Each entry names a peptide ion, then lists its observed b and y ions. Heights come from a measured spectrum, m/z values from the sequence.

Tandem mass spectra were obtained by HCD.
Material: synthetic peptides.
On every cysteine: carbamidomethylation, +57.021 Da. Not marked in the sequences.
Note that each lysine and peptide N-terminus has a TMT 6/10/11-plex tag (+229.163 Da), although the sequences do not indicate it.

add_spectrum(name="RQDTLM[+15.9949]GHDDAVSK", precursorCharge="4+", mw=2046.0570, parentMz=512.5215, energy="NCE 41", mz_array=[193.639,257.669,315.182,365.706,376.276,386.271,395.540,422.248,433.882,463.308,472.224,495.766,524.276,562.376,592.806,629.357,633.413,650.319,707.833,730.405,748.440,843.489,863.467], intensity_array=[3,2,41,5,22,2,3,8,8,100,16,7,6,21,2,5,11,2,4,3,5,2,4], annotation=["b(1)++","b(2)++","b(3)++","b(4)++","y(1)+","b(1)+","b(8)+++","b(5)++","b(9)+++","y(2)+","b(10)+++","b(6)++","b(7)++","y(3)+","b(8)++","b(3)+","y(4)+","b(9)++","b(10)++","b(4)+","y(5)+","b(5)+","y(6)+"])

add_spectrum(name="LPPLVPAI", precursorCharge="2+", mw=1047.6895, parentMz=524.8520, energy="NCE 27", mz_array=[132.102,203.139,300.192,343.254,399.260,440.307,650.444,749.512,917.602], intensity_array=[1,4,99,10,2,2,20,100,2], annotation=["y(1)+","y(2)+","y(3)+","b(1)+","y(4)+","b(2)+","b(4)+","b(5)+","b(7)+"])

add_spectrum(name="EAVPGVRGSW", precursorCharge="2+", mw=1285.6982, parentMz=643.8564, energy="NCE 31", mz_array=[205.097,292.129,349.151,359.213,430.250,469.785,498.295,505.252,529.318,541.811,604.320,661.342,683.393,758.394,782.461,857.463,928.500], intensity_array=[15,9,2,35,49,44,7,3,100,19,1,2,14,46,11,9,24], annotation=["y(1)+","y(2)+","y(3)+","b(1)+","b(2)+","b(7)++","b(8)++","y(4)+","b(3)+","b(9)++","y(5)+","y(6)+","b(5)+","y(7)+","b(6)+","y(8)+","y(9)+"])

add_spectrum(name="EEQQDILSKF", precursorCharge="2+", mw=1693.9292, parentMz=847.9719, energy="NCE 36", mz_array=[359.213,488.255,523.344,610.376,616.314,723.460,744.373,765.432,836.544,859.399,951.571,972.484,1079.630,1085.568,1172.600,1207.688,1336.731], intensity_array=[26,29,15,37,21,26,13,11,27,100,12,33,9,24,11,7,8], annotation=["b(1)+","b(2)+","y(2)+","y(3)+","b(3)+","y(4)+","b(4)+","b(9)++","y(5)+","b(5)+","y(6)+","b(6)+","y(7)+","b(7)+","b(8)+","y(8)+","y(9)+"])